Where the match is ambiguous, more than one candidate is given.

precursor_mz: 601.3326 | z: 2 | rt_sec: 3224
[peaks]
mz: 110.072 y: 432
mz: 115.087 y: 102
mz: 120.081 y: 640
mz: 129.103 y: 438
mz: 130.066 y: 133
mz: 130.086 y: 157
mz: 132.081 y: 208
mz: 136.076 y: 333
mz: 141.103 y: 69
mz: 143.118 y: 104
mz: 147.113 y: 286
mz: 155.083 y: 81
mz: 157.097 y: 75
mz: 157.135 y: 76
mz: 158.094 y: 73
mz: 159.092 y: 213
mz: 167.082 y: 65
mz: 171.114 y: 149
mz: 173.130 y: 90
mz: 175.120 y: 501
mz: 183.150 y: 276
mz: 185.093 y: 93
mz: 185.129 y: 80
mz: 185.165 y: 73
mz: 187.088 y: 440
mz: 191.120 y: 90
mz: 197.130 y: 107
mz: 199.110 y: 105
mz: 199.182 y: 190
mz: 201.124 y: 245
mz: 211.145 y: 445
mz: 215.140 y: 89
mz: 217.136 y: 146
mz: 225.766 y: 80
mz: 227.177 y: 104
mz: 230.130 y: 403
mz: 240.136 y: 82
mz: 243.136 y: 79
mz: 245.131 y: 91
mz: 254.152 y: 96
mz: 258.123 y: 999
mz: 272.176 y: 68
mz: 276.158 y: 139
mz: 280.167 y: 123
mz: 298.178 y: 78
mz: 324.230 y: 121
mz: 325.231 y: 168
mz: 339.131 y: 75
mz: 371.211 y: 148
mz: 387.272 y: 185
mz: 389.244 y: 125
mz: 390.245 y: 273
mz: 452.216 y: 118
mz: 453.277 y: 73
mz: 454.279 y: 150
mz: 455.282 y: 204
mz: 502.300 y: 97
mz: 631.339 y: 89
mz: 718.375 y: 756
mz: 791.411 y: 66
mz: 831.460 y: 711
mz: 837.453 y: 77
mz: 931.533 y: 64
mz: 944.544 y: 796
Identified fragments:
- 175.12: y_1
- 387.27: y_3
- 502.30: y_4
- 631.34: y_5
- 718.38: y_6
- 831.46: y_7
- 944.54: y_8
- 258.12: b_2
- 371.21: b_3
- 158.09: y_1-NH3
- 230.13: a_2
- 159.09: immonium W
Top candidate: AWLISEDLVR
P(correct): 0.99
Competing matches: nothing close
Modifications: none; Elemental formula: C55H88N14O16; Theoretical neutral mass: 1200.6503 Da; Precursor error: +0.3 ppm; Share of listed intensity explained: 38%; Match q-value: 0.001; Precursor neutral mass: 1200.651 Da; Residues whose order the peaks leave open: A1-W2, L8-V9

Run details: Cleavage enzyme: trypsin. The fragmentation method was HCD.